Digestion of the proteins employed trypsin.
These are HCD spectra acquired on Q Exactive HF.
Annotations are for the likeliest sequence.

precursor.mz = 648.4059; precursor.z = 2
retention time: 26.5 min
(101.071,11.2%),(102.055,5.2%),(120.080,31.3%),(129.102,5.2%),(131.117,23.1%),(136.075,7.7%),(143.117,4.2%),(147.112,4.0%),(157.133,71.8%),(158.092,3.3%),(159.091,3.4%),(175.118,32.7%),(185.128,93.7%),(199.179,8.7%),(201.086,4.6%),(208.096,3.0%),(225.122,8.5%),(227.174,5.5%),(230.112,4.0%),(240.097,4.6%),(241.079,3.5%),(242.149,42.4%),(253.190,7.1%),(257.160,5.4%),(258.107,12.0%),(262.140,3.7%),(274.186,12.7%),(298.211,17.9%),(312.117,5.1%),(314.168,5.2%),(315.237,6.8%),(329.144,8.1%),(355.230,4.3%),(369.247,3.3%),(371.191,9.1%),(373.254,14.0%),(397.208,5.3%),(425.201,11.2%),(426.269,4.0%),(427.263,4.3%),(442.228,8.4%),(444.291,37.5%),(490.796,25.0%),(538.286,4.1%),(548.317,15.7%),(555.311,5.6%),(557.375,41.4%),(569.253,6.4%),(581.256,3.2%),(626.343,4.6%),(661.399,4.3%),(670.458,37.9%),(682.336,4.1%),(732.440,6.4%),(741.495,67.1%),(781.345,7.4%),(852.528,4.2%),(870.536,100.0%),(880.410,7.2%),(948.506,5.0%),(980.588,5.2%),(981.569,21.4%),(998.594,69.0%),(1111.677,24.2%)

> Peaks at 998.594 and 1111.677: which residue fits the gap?
A residue mass of 113.084, that of leucine or isoleucine (L/I), matches the observed gap of 113.083.

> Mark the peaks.
* 175.118 = y1 +R
* 274.186 = y2 +V
* 373.254 = y3 +V
* 444.291 = y4 +A
* 557.375 = y5 +L
* 670.458 = y6 +L
* 741.495 = y7 +A
* 870.536 = y8 +E
* 998.594 = y9 +Q
* 1111.677 = y10 +L
* 185.128 = b2 +AL
* 298.211 = b3 +L
* 426.269 = b4 +Q
* 555.311 = b5 +E
* 626.343 = b6 +A
* 158.092 = y1-NH3
* 257.160 = y2-NH3
* 427.263 = y4-NH3
* 980.588 = y9-H2O
* 981.569 = y9-NH3
* 490.796 = y9-H2O^2
* 538.286 = b5-NH3
* 157.133 = a2
* 199.179 = int LL-CO
* 201.086 = int EA
* 227.174 = int LL
* 230.112 = int QE-CO
* 240.097 = int QE-H2O
* 242.149 = int LQ
* 258.107 = int QE
* 314.168 = int EAL
* 329.144 = int QEA
* 355.230 = int LLQ
* 369.247 = int ALLA
* 371.191 = int LQE
* 442.228 = int LQEA
* 101.071 = Imm-Q
* 102.055 = Imm-E

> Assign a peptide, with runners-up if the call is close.
ALLQEALLAVVR
Confidence: secure, 99%

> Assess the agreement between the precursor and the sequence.
Theory gives m/z 648.4059; the error is then 0.0 ppm.

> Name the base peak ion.
The signal at m/z 870.536 is annotated y8: the last 8 residues (EALLAVVR), charge 1+.